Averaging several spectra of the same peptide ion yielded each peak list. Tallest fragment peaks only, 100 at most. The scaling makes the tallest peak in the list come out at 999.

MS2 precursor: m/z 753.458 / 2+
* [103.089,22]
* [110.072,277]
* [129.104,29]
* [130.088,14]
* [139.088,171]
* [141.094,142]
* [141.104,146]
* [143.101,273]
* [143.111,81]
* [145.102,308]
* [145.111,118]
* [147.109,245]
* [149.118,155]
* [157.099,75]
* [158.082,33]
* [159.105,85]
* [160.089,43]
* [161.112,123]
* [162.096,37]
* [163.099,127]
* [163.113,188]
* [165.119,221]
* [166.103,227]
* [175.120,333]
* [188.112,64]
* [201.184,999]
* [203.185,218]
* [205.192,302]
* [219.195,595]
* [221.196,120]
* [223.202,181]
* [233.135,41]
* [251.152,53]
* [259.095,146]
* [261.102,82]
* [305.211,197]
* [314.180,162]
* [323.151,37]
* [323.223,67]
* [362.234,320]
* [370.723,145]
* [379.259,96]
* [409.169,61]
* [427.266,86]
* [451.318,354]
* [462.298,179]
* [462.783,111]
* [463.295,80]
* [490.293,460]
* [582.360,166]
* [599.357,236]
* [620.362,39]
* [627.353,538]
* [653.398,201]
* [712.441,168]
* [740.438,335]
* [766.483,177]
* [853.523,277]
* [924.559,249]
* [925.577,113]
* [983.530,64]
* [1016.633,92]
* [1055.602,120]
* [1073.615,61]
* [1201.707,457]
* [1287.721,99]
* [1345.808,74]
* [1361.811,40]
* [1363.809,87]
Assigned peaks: 110.072 (imm H); 305.211 (whole tag); 362.234 (b1); 370.723 (b4 2+); 427.266 (b5 2+); 451.318 (y1); 462.298 (a2); 462.783 (b6 2+); 463.295 (a2 iso1); 490.293 (b2); 582.360 (y2); 599.357 (a3); 627.353 (b3); 653.398 (y3); 712.441 (a4); 740.438 (b4); 766.483 (y4); 853.523 (b5); 924.559 (b6); 925.577 (b6 iso1); 1016.633 (y6); 1055.602 (b7)
Call: [+304.2054]-GQHLLAMK[+304.2054]
ID confidence: 99%
PTMs: an iTRAQ 8-plex tag on the N-terminus and an iTRAQ 8-plex tag on K8; Monoisotopic mass: 1504.9009 Da; Matched intensity: 40%; Taxon: Escherichia coli; Residues whose order the peaks leave open: none

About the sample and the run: Material from Escherichia coli was analysed. Fragmentation: HCD.